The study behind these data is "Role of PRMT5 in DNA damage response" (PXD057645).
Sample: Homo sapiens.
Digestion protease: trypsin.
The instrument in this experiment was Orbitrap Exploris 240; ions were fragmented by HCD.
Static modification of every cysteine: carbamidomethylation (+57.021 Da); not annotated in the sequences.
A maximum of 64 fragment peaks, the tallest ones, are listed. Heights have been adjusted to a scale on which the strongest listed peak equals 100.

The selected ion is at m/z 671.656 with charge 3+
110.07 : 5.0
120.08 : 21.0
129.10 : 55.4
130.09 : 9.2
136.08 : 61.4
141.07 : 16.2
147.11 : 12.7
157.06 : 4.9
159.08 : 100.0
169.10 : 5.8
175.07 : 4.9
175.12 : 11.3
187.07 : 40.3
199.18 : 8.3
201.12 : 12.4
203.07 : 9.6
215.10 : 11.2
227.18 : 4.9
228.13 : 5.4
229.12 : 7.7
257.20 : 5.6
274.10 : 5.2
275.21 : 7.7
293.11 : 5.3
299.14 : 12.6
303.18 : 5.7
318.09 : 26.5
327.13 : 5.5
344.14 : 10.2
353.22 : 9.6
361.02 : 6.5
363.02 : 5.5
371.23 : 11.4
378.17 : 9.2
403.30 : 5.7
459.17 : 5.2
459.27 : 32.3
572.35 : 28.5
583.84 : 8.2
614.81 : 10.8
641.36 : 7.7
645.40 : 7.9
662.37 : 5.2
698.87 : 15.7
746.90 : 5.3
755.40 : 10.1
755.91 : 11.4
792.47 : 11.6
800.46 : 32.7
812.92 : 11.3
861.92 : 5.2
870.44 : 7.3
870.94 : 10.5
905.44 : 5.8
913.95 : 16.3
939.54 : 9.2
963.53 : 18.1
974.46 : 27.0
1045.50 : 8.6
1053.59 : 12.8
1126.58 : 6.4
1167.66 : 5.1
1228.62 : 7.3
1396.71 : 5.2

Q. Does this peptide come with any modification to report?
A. No, nothing to report.

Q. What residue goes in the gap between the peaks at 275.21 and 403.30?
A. Here the gap is 128.09, a match for lysine (K) with its residue mass of 128.09.

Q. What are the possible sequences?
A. DASDDLDDLNFFNQKKK
Confidence: 99%
Competing matches: none close

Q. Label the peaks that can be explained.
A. 120.08 (F immonium) | 129.10 (y1-H2O) | 130.09 (y1-NH3) | 147.11 (y1) | 159.08 (a2) | 187.07 (b2) | 257.20 (y2-H2O) | 274.10 (b3) | 275.21 (y2) | 318.09 (int SDD) | 344.14 (int DDL) | 403.30 (y3) | 459.17 (int DDLD) | 583.84 (y9^2) | 641.36 (y10^2) | 645.40 (y5) | 698.87 (y11^2) | 755.40 (y12^2) | 755.91 (y12^2 isotope) | 792.47 (y6) | 812.92 (y13^2) | 861.92 (y14-NH3^2) | 905.44 (y15-NH3^2) | 913.95 (y15^2) | 939.54 (y7) | 1053.59 (y8) | 1396.71 (y11)

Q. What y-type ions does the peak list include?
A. y1, y2, y3, y5, y6, y7, y8, y9, y10, y11, y12, y13 and y15.

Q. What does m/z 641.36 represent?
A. m/z 641.36 is due to y10^2, that is, the last 10 residues (DLNFFNQKKK), charge 2+.